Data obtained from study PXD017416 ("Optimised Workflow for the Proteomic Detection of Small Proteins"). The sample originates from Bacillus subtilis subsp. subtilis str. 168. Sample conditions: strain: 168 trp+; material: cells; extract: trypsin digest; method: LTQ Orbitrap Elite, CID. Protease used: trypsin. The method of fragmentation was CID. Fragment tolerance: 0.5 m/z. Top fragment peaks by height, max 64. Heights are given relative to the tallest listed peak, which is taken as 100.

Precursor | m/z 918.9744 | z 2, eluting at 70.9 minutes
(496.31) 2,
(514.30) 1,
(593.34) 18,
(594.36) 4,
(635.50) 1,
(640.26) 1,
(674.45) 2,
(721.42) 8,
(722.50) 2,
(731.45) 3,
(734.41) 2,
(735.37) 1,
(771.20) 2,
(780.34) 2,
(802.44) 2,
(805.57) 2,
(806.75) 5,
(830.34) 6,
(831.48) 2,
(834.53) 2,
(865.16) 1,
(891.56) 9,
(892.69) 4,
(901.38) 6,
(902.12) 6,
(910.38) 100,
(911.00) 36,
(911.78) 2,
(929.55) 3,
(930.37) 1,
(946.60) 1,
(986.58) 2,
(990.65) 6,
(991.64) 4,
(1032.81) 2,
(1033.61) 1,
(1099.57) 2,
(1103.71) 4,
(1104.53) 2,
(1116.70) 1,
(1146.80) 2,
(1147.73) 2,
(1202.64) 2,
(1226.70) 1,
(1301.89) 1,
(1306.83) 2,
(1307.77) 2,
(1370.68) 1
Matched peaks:
496.31 → y4+
593.34 → y5+
721.42 → y6+
834.53 → y7+
891.56 → y8+
990.65 → y9+
1306.83 → y12+
731.45 → b7-NH3+
830.34 → b8-NH3+
929.55 → b9-NH3+
986.58 → b10-NH3+
1099.57 → b11-NH3+
910.38 → p-H2O++
594.36 → y5+ iso1
722.50 → y6+ iso1
831.48 → b8-NH3+ iso1
892.69 → y8+ iso1
930.37 → b9-NH3+ iso1
991.64 → y9+ iso1
Proposed peptide: QPASFC[Carbamidomethyl]GVVGLKPTYGR (prob. 99%)
PTMs: carbamidomethylation on C6
Molecular formula: C82H129N23O23S
Calculated mass: 1835.9352 Da
Share of listed intensity explained: 65%
Bond coverage: 7 of 16
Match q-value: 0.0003
Protein match: Glutamyl-tRNA(Gln) amidotransferase subunit A (gatA, O06491)
Taxon: Bacillus subtilis